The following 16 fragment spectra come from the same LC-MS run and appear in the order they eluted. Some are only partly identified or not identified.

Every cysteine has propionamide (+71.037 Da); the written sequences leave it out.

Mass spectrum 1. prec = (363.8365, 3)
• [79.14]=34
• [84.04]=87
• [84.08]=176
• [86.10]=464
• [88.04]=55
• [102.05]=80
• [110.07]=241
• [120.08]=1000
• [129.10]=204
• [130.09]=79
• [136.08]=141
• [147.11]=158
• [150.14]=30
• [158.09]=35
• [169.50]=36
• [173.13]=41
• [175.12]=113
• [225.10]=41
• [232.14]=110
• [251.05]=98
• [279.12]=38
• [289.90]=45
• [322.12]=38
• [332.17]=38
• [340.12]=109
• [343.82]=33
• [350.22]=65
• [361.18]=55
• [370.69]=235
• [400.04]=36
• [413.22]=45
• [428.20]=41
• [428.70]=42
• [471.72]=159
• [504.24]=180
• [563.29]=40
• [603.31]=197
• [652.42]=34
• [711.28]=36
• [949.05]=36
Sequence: FSDHVE(me)EGR
Match probability: 90%
Calculated monoisotopic mass: 1088.4887 Da | Error: -0.9 ppm | Bond coverage: 8 of 8 | Protein's organism: Bos taurus
Fragment ions: {"E-H2O immonium": 84.04, "D immonium": 88.04, "E immonium": 102.05, "H immonium": 110.07, "F immonium": 120.08, "y1-NH3": 158.09, "y1": 175.12, "y2": 232.14, "int SDH-H2O": 322.12, "int SDH": 340.12, "y3": 361.18, "y6(2+)": 370.69, "y7(2+)": 428.20, "y8(2+)": 471.72, "y4": 504.24, "y5": 603.31}

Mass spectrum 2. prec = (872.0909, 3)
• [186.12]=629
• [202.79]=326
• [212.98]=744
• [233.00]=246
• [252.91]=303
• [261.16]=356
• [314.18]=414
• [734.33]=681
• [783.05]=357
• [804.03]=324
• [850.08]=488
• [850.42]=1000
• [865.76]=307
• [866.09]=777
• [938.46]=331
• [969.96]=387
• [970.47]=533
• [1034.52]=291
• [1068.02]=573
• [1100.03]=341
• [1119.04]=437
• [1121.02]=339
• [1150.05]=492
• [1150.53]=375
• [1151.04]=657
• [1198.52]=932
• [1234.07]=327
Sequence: GKQTMQVDEHPRPQTTM(ox)EQLNK at M+2
Match probability: 40%
Other possibilities: GKQTM(ox)QVDEHPRPQTTMEQLNK at M+2, 5%
Localization is not certain.
Fragment ions (best match): {"b2": 186.12, "y2": 261.16, "b3": 314.18, "precursor-NH3(3+)": 865.76, "y16(2+)": 969.96, "y19(2+)": 1150.05}

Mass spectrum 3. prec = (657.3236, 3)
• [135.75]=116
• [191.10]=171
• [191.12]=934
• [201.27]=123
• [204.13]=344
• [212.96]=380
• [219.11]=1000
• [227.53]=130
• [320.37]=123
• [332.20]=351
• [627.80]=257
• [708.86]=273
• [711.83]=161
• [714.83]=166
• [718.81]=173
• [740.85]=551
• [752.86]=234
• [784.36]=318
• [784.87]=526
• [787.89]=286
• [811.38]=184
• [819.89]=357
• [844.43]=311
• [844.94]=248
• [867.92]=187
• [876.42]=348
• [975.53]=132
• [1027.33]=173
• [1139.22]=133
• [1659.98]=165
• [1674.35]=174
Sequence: AFLASPEHM(ox)NRPINGN(deam)GK
Match probability: 50%
Other possibilities: AFLASPEHM(ox)NRPIN(deam)GNGK, 25%; AFLASPEHM(ox)N(deam)RPINGNGK, 10%
Localization is not certain.
Protein's organism: Bos taurus
Fragment ions (best match): {"a2": 191.12, "y2": 204.13, "b2": 219.11, "b3": 332.20, "y11(2+)": 627.80, "y13(2+)": 740.85, "y14(2+)": 784.36, "y14(2+) iso1": 784.87, "y15-NH3(2+)": 811.38, "y15(2+)": 819.89, "y16-CH4SO(2+)": 844.43, "y16-NH3(2+)": 867.92, "y16(2+)": 876.42}

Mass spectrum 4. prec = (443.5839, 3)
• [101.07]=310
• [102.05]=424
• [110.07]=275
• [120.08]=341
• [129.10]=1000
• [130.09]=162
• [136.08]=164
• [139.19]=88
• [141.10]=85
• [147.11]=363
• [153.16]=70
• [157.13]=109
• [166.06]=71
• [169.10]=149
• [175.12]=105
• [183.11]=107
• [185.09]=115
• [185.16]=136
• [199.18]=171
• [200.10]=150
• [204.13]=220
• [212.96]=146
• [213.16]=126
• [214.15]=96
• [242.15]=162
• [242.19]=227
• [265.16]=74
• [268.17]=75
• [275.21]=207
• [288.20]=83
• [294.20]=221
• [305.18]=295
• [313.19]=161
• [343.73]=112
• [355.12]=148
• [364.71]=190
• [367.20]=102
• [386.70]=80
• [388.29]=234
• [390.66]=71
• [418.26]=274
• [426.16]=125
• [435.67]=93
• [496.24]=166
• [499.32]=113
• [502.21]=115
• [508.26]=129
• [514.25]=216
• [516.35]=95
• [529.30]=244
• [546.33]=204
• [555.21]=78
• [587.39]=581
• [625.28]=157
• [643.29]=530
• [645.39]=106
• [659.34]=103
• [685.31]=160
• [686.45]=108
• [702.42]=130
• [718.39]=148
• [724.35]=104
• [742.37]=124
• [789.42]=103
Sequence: (fo)-LKDEEVAQLKK
Match probability: 85%
Calculated monoisotopic mass: 1327.7347 Da | Error: -3.7 ppm | Bond coverage: 7 of 10
Fragment ions: {"Q immonium": 101.07, "E immonium": 102.05, "y1-H2O": 129.10, "y1-NH3": 130.09, "y1": 147.11, "a2": 242.19, "y2": 275.21, "y5(2+)": 294.20, "int AQL": 313.19, "y6(2+)": 343.73, "b3-H2O": 367.20, "y3": 388.29, "b4-H2O": 496.24, "y4-NH3": 499.32, "int KDEE": 502.21, "b4": 514.25, "y4": 516.35, "y5": 587.39, "b5-H2O": 625.28, "b5": 643.29, "y6": 686.45, "b6-H2O": 724.35, "b6": 742.37}

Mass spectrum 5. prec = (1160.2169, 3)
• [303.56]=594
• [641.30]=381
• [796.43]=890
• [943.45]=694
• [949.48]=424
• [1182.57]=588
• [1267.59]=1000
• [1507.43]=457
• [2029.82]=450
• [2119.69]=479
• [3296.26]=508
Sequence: SLDQQKDQPPPSSSQQQSEAQGAEEPNPEALR at M+2
Match probability: 60%
Fragment ions: {"y7": 796.43, "b8": 943.45, "y11": 1182.57, "y24(2+)": 1267.59}

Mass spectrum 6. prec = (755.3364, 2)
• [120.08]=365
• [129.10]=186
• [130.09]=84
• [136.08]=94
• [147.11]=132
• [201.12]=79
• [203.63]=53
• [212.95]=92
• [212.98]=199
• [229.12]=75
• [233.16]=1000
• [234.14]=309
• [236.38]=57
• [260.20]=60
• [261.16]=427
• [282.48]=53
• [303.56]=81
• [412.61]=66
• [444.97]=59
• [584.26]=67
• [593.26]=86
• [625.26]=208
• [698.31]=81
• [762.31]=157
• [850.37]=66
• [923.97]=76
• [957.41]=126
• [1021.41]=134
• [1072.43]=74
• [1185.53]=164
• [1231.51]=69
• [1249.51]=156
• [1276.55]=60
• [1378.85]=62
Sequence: FILDGW(ox)HEM(ox)DSK
Match probability: 70%
Fragment ions: {"F immonium": 120.08, "y1-H2O": 129.10, "y1-NH3": 130.09, "y1": 147.11, "int LD-CO": 201.12, "int LD": 229.12, "a2": 233.16, "y2": 234.14, "b2": 261.16, "y5": 625.26, "y6-CH4SO": 698.31, "y6": 762.31, "y8": 1021.41, "y9-CH4SO": 1072.43, "y10-H2O": 1231.51, "y10": 1249.51, "b10": 1276.55}

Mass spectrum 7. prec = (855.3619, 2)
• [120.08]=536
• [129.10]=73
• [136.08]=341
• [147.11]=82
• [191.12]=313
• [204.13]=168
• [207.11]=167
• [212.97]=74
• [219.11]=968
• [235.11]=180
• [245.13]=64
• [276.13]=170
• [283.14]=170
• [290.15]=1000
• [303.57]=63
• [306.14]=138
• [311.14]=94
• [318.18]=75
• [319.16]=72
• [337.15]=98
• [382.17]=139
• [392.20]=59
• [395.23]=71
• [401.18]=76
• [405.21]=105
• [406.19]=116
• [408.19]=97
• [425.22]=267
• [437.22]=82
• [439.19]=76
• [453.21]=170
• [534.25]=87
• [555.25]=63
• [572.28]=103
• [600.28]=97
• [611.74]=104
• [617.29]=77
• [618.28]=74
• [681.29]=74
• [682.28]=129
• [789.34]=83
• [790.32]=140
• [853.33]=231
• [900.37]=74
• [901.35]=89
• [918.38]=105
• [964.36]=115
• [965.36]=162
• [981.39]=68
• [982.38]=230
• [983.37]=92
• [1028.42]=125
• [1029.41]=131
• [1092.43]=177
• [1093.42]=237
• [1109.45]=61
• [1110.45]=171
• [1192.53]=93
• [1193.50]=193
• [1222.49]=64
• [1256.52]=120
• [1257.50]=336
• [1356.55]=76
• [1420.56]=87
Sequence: FAAYFQQ(deam)GDM(ox)ESNGK
Match probability: 75%
Other possibilities: FAAYFQ(deam)QGDM(ox)ESNGK, 15%; FAAYFQQGDM(ox)ESNGK at M+1, 5%
Protein's organism: Bos taurus
Fragment ions (best match): {"F immonium": 120.08, "y1-H2O": 129.10, "Y immonium": 136.08, "y1": 147.11, "a2": 191.12, "y2": 204.13, "int AY-CO": 207.11, "b2": 219.11, "int AY": 235.11, "int FQ": 276.13, "int YF-CO": 283.14, "b3": 290.15, "int AAY": 306.14, "int YF": 311.14, "y3": 318.18, "int AYF": 382.17, "y4": 405.21, "a4": 425.22, "b4": 453.21, "y5": 534.25, "a5": 572.28, "b5": 600.28, "y6-CH4SO": 617.29, "y6": 681.29, "y8-CH4SO": 789.34, "y8": 853.33, "y9-CH4SO": 918.38, "y9-H2O": 964.36, "y9-NH3": 965.36, "y9": 982.38, "b9": 1029.41, "y10-H2O": 1092.43, "y10-NH3": 1093.42, "y10": 1110.45, "y11-CH4SO": 1193.50, "y11": 1257.50, "y12": 1420.56}

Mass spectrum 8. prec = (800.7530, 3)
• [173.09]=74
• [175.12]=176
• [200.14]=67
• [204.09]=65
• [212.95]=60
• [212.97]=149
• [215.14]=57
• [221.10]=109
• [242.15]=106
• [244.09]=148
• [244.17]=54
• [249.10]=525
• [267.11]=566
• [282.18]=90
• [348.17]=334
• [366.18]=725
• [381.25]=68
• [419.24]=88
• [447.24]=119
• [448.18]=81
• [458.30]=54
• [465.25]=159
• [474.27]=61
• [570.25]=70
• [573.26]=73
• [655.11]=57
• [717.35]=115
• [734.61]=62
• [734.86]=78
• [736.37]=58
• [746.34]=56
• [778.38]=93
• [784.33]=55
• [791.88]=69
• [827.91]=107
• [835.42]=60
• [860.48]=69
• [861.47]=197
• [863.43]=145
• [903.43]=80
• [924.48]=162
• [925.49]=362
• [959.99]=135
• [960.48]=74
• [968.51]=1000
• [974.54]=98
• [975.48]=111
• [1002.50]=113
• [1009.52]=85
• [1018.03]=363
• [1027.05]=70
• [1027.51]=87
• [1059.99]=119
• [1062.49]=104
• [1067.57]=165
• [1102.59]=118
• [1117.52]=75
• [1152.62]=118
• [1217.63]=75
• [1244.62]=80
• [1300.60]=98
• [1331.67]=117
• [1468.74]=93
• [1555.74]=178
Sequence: EHVVPIAVSHNDQIW(diox)QIQVR
Match probability: 85%
Calculated monoisotopic mass: 2399.2346 Da | Error: +1.1 ppm | Bond coverage: 13 of 19 | Protein's organism: Bos taurus
Fragment ions: {"y1": 175.12, "int QI": 242.15, "int DQ": 244.09, "b2-H2O": 249.10, "b2": 267.11, "int PIA": 282.18, "b3-H2O": 348.17, "b3": 366.18, "int VPIA": 381.25, "b4-H2O": 447.24, "b4": 465.25, "y11(2+)": 734.86, "y12(2+)": 778.38, "y13(2+)": 827.91, "y6": 861.47, "y14(2+)": 863.43, "y16-NH3(2+)": 959.99, "y16(2+)": 968.51, "y7": 974.54, "y17-NH3(2+)": 1009.52, "y17(2+)": 1018.03, "y18(2+)": 1067.57, "y8": 1102.59, "y9": 1217.63, "y10": 1331.67, "y11": 1468.74, "y12": 1555.74}

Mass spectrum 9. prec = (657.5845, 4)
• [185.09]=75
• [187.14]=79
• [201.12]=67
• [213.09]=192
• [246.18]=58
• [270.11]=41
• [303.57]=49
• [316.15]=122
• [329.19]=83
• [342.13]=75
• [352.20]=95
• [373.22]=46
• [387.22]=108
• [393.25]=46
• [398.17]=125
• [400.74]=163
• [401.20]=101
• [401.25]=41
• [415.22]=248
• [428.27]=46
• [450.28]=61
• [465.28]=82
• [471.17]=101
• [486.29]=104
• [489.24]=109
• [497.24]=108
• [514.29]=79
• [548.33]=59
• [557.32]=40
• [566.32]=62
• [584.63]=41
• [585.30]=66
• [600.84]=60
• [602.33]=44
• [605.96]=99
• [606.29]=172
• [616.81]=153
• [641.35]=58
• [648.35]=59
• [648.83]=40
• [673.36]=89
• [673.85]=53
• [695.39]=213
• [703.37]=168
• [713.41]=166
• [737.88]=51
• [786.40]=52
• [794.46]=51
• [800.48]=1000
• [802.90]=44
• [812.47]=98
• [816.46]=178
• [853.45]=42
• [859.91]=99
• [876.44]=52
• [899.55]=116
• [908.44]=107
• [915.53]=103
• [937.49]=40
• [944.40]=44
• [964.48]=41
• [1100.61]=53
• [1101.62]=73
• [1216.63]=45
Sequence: TIHLTFVPDEEIGGHQGM(ox)E(me)LFVK
Match probability: 85%
Calculated monoisotopic mass: 2626.3101 Da | Error: -0.5 ppm | Bond coverage: 12 of 22 | Protein's organism: Bos taurus
Fragment ions: {"a2": 187.14, "y2": 246.18, "int PDE": 342.13, "b3": 352.20, "y3": 393.25, "b4": 465.28, "int PDEE": 471.17, "b5-H2O": 548.33, "b5": 566.32, "y16(3+)": 605.96, "y16(3+) iso1": 606.29, "y11(2+)": 616.81, "y12-CH4SO(2+)": 641.35, "y12(2+)": 673.36, "b6-H2O": 695.39, "b6": 713.41, "y13(2+)": 737.88, "b7-H2O": 794.46, "b7": 812.47, "y7": 853.45, "y15(2+)": 859.91, "y16-CH4SO(2+)": 876.44, "y16(2+)": 908.44, "y8-NH3": 964.48}

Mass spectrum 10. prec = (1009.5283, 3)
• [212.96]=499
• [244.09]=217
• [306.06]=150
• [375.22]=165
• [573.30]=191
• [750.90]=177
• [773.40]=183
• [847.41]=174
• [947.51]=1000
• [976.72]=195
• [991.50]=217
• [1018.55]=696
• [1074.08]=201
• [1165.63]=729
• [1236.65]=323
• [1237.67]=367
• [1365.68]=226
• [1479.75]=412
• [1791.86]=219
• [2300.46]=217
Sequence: KTGLSLKDM(ox)DLVEVNEAFAPQYLAVEK at M+2
Match probability: 90%
Calculated monoisotopic mass: 3023.5525 Da | Bond coverage: 7 of 26 | Protein's organism: Bos taurus
Fragment ions: {"int NE": 244.09, "y3": 375.22, "int PQYLA": 573.30, "b14(2+)": 773.40, "y8": 947.51, "y9": 1018.55, "y10": 1165.63, "y11": 1236.65, "y12": 1365.68, "y13": 1479.75}

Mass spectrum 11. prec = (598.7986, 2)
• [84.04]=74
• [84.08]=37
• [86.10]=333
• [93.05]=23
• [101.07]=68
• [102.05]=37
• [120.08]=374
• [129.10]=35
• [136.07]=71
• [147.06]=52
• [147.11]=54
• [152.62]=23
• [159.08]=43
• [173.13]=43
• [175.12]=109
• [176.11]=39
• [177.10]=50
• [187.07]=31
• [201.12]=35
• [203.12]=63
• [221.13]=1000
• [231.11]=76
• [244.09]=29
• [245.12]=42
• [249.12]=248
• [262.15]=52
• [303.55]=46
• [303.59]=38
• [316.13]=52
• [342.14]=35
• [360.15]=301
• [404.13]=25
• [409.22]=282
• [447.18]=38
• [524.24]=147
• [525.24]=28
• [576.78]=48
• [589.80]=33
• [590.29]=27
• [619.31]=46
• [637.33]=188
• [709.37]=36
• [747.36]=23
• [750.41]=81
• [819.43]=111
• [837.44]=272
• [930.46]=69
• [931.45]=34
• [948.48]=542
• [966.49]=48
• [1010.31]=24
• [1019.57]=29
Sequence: TFE(-h2o)SLLDFSR
Match probability: 90%
Calculated monoisotopic mass: 1195.5873 Da | Error: -3.9 ppm | Bond coverage: 8 of 9
Fragment ions: {"L/I immonium": 86.10, "F immonium": 120.08, "int SL-CO": 173.13, "y1": 175.12, "int SL": 201.12, "a2": 221.13, "b2-H2O": 231.11, "y2-NH3": 245.12, "b2": 249.12, "y2": 262.15, "b3-H2O": 342.14, "b3": 360.15, "y3": 409.22, "b4": 447.18, "y4": 524.24, "precursor-H2O(2+)": 589.80, "precursor-NH3(2+)": 590.29, "y5-H2O": 619.31, "y5": 637.33, "y6": 750.41, "y7-H2O": 819.43, "y7": 837.44, "y8-H2O": 930.46, "y8-NH3": 931.45, "y8": 948.48}

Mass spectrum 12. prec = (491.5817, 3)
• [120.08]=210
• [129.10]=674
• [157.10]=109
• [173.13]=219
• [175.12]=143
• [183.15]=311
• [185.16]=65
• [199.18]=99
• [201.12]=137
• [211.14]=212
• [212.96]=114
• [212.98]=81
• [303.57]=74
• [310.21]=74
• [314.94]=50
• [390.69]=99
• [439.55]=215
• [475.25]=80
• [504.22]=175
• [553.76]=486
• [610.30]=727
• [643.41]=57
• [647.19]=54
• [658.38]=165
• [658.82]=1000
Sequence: GVPLVYEAFNWR with a sodium ion in place of a proton (+21.982 Da); the site is not settled
Match probability: 90%
Protein's organism: Bos taurus
Fragment ions: {"F immonium": 120.08, "a2": 129.10, "b2": 157.10, "y1": 175.12, "int PL-CO": 183.15, "int PL": 211.14, "int VPL": 310.21, "y10(3+)": 439.55, "y3": 475.25, "y7(2+)": 504.22, "y8(2+)": 553.76, "y9(2+)": 610.30, "y10(2+)": 658.82}

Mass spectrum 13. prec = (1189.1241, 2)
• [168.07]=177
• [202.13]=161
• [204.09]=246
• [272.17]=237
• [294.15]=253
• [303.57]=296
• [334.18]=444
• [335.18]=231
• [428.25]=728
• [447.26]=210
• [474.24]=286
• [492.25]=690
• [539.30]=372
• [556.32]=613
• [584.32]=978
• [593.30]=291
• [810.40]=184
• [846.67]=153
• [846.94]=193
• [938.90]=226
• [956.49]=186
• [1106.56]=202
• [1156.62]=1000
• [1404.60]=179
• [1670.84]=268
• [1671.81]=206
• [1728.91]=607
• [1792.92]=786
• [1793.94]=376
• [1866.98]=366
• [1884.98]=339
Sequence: GIYLHPELFSIDN(deam)GLLTPTM(ox)K at M+1
Match probability: 90%
Calculated monoisotopic mass: 2375.2083 Da | Bond coverage: 9 of 20 | Protein's organism: Bos taurus
Fragment ions: {"y2": 294.15, "b3": 334.18, "y4-CH4SO": 428.25, "b4": 447.26, "y4-H2O": 474.24, "y4": 492.25, "a5": 556.32, "b5": 584.32, "y5": 593.30, "b7": 810.40, "y17-H2O(2+)": 956.49, "y10": 1106.56, "precursor-CH4SO(2+)": 1156.62, "b15": 1670.84, "y16-CH4SO": 1728.91, "y16": 1792.92, "b17-H2O": 1866.98, "b17": 1884.98}

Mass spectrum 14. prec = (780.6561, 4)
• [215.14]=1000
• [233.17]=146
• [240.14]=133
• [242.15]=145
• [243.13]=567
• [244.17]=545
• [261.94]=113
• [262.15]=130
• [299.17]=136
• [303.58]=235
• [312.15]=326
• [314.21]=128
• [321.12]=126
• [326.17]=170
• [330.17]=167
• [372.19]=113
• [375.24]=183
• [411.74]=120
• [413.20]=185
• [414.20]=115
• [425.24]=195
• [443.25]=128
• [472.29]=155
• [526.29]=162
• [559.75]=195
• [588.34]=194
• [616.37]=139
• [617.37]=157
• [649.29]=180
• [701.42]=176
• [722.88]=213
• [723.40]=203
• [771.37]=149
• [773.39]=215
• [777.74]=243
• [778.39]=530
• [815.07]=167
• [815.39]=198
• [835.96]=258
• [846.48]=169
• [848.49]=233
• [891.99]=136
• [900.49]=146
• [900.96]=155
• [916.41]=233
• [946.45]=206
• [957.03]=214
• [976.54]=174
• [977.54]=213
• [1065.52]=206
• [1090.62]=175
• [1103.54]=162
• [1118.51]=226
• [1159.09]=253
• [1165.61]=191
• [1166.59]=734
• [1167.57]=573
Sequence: EIASTLM(ox)ESEVLEILSVLAKDEETPVTR at M+1
Match probability: 90%
Calculated monoisotopic mass: 3117.6003 Da | Bond coverage: 8 of 27 | Protein's organism: Bos taurus
Fragment ions: {"a2": 215.14, "b2": 243.13, "int ILS": 314.21, "y3": 375.24, "int EILS": 443.25, "y4": 472.29, "y13(2+)": 722.88, "y15(2+)": 835.96, "y16-NH3(2+)": 891.99, "y16(2+)": 900.49, "y8": 946.45, "y17(2+)": 957.03}

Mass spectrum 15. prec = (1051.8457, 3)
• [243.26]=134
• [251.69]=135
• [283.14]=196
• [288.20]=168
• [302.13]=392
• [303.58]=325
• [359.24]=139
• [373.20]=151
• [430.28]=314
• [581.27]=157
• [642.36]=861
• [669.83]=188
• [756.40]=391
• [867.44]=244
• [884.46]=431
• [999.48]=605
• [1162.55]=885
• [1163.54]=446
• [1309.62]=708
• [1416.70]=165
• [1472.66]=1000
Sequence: SVDVTNTTFLLM(ox)AASIYFYDQNPDAALR at M+1
Match probability: 90%
Calculated monoisotopic mass: 3151.5172 Da | Bond coverage: 10 of 27 | Protein's organism: Bos taurus
Fragment ions: {"y2": 288.20, "b3": 302.13, "y3": 359.24, "y4": 430.28, "y6": 642.36, "y7": 756.40, "y8-NH3": 867.44, "y8": 884.46, "y9": 999.48, "y10": 1162.55, "y11": 1309.62}

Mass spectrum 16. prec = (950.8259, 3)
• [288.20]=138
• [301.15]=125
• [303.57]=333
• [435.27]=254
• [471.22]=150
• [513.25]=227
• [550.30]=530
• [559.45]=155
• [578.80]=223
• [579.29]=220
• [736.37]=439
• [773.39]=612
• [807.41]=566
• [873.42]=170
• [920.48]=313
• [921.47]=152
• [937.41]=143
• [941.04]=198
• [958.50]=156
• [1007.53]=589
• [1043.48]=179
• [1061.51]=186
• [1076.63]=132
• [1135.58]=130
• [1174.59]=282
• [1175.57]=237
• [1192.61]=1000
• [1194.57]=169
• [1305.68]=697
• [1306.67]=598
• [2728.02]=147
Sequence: (fo)-KQDATSTITSIASNVIGQSLAWDFIR
Match probability: 85%
Calculated monoisotopic mass: 2849.4559 Da | Error: -0.0 ppm | Bond coverage: 14 of 25 | Protein's organism: Bos taurus
Fragment ions: {"y2": 288.20, "int SNV": 301.15, "y3": 435.27, "b4": 471.22, "y4": 550.30, "b11-H2O(2+)": 578.80, "b11-NH3(2+)": 579.29, "y5": 736.37, "b15(2+)": 773.39, "y6": 807.41, "b8": 873.42, "y7": 920.48, "y8": 1007.53, "b10-H2O": 1043.48, "b10": 1061.51, "y9": 1135.58, "b11": 1174.59, "y10-NH3": 1175.57, "y10": 1192.61, "y11": 1305.68}

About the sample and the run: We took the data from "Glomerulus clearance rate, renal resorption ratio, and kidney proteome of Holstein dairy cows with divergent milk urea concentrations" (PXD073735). The sample is from Bos taurus. Conditions of this sample: strain: German Holstein; material: kidney cortex and medulla; medium: total mixed ration, 15% crude protein. The proteins had been digested by trypsin. Mass spectrometer used: Q Exactive HF.